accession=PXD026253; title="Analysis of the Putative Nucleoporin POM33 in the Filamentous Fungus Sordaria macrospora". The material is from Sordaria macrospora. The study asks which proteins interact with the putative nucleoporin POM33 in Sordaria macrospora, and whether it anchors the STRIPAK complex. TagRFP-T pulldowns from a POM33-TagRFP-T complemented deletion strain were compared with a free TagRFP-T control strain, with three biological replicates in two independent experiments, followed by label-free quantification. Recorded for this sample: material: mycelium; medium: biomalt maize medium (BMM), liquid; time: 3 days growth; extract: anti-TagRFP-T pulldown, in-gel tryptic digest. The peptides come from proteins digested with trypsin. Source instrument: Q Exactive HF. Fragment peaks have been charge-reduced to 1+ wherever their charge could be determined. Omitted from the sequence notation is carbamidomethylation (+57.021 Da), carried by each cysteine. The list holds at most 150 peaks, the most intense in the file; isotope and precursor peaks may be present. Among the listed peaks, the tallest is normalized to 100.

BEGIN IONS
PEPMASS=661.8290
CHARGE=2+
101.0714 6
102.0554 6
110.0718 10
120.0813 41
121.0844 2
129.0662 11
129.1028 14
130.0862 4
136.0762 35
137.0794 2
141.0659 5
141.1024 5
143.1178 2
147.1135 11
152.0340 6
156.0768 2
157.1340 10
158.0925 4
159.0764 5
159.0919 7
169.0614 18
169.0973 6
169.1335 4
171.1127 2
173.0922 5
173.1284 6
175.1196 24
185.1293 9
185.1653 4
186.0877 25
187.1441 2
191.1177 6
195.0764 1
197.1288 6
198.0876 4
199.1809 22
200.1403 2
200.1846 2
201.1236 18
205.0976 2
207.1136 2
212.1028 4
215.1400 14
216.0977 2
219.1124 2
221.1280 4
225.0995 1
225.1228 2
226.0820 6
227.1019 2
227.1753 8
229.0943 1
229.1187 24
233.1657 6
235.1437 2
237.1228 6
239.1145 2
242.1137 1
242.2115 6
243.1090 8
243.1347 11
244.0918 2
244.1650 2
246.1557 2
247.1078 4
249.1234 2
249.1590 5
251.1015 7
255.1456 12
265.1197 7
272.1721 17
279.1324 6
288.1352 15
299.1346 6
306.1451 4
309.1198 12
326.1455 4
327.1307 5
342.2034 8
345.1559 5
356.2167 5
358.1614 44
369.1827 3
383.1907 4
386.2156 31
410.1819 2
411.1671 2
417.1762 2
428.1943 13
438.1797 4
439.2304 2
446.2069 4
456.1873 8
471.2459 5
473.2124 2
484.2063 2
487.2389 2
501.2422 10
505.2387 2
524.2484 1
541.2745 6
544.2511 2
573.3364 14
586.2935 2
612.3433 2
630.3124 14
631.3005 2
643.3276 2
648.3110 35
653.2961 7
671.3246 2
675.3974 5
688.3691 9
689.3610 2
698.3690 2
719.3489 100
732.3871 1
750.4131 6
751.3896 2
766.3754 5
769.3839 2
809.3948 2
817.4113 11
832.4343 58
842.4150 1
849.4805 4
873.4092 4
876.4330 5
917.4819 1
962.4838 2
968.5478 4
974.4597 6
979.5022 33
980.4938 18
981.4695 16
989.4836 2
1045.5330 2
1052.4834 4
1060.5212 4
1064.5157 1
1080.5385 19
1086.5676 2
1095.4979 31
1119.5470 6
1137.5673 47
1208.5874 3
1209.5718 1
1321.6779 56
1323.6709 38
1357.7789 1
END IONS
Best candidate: GQGTFIAFDNPR
Assignment confidence: 99%
Calculated mass: 1321.6415 Da
Mass error: +1.5 ppm
Bond coverage: 10 of 11
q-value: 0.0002
Protein: 4-aminobutyrate aminotransferase (SMACR_01953, A0A8S8ZN27)
Location: 454-465
Species: Sordaria macrospora
Precursor neutral mass: 1321.643 Da
Order not fixed by the main ion series: G1-Q2
Peak identities:
719.3489  y6
832.4343  y7
1137.5673  y10
120.0813  immonium F
648.3110  y5
979.5022  y8
386.2156  y3
186.0877  b2
175.1196  y1
169.0614  b2-NH3
272.1721  y2
288.1352  GTF-H2O internal
255.1456  y2-NH3
157.1340  IA-CO internal
501.2422  y4
185.1293  IA internal
243.1090  b3
101.0714  immonium Q
191.1177  AF-CO internal
226.0820  b3-NH3
159.0764  GT internal
141.0659  GT-H2O internal
327.1307  b4-NH3
306.1451  GTF internal
221.1280  TF-CO internal
326.1455  b4-H2O
158.0925  a2
212.1028  NP internal
473.2124  b5-H2O
249.1234  TF internal
586.2935  b6-H2O
121.0844  immonium F M+1
219.1124  AF internal
962.4838  y8-NH3
225.0995  b3-H2O